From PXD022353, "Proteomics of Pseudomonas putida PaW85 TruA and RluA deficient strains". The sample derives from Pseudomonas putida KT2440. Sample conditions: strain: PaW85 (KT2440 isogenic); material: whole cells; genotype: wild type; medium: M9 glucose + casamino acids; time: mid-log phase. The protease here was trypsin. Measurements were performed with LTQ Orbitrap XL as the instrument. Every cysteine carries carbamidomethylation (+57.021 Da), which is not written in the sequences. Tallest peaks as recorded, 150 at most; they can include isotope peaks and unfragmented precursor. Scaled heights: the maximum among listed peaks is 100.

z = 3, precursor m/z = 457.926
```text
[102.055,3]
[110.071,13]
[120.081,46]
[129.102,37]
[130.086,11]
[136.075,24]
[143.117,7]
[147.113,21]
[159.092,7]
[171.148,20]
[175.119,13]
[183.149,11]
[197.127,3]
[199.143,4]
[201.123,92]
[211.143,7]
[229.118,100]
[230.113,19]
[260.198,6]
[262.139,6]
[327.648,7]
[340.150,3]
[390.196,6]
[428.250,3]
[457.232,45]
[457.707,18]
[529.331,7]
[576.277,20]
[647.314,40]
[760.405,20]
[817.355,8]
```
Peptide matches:
1. VVTQLALAWQDK | 0.99
Modifications: none
Molecular formula: C63H102N16O18
Matched intensity: 31%
Bond coverage: 8 of 11
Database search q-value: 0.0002
Species: Pseudomonas putida
Measured neutral mass: 1370.756 Da
Fragment annotation:
147.113  y1 +K
262.139  y2 +D
390.196  y3 +Q
576.277  y4 +W
647.314  y5 +A
760.405  y6 +L
199.143  b2 +VV
428.250  b4 +TQ
129.102  y1-H2O
130.086  y1-NH3
171.148  a2
159.092  imm. W